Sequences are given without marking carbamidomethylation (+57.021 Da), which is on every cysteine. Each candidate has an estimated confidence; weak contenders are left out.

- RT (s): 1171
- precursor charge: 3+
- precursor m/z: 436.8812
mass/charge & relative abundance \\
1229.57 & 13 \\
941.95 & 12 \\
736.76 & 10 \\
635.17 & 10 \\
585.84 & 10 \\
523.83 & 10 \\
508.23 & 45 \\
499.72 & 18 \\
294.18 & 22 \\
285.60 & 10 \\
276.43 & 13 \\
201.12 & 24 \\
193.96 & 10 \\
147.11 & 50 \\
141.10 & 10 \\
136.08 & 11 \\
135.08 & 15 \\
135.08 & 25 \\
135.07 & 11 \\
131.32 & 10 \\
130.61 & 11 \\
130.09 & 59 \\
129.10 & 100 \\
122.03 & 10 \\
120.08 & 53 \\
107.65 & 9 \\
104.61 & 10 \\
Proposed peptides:
- KKDDFFM(+15.99)SFK (90%)
Mods: oxidation on M7 | Formula: C61H89N13O17S | Explained intensity: 59% | Backbone bonds with an ion: 3 of 9 | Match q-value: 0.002 | Organism: Mus musculus | Precursor neutral mass: 1307.622 Da
Fragment assignments:
120.08,F immonium
129.10,b2(2+)
130.09,y1-NH3
147.11,y1
294.18,y2
499.72,b8-NH3(2+)
508.23,b8(2+)

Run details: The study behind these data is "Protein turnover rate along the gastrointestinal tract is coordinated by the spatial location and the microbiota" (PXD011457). Species sampled: Mus musculus. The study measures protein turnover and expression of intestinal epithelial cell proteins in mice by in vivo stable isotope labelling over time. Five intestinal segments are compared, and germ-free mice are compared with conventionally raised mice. Experimental condition: fraction: SAX fraction pH 11. The digesting enzyme was trypsin. The peptide ions were fragmented by HCD.